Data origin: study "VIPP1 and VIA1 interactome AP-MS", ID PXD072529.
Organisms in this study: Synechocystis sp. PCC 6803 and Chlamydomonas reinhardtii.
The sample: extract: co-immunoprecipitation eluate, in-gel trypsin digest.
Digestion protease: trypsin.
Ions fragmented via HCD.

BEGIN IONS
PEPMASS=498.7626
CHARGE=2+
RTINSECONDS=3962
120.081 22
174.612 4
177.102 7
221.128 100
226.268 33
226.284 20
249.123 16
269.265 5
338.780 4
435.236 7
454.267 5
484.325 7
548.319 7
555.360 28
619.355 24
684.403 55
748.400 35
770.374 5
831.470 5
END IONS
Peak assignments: {"435.236": "y3", "548.319": "y4", "619.355": "y5", "748.400": "y6", "249.123": "b2", "484.325": "y4-CH4SO", "555.360": "y5-CH4SO", "684.403": "y6-CH4SO", "831.470": "y7-CH4SO", "221.128": "a2", "120.081": "immonium F"}
Possible peptides:
* TFEAIM[Oxidation]LR | 0.99
Precursor mass error: -0.4 ppm
Intensity explained: 79%
Protein: Eukaryotic translation initiation factor 3 subunit A (CHLRE_13g564250v5, A0A2K3CZ51)
Position in protein: 53-60
Observed mass: 995.511 Da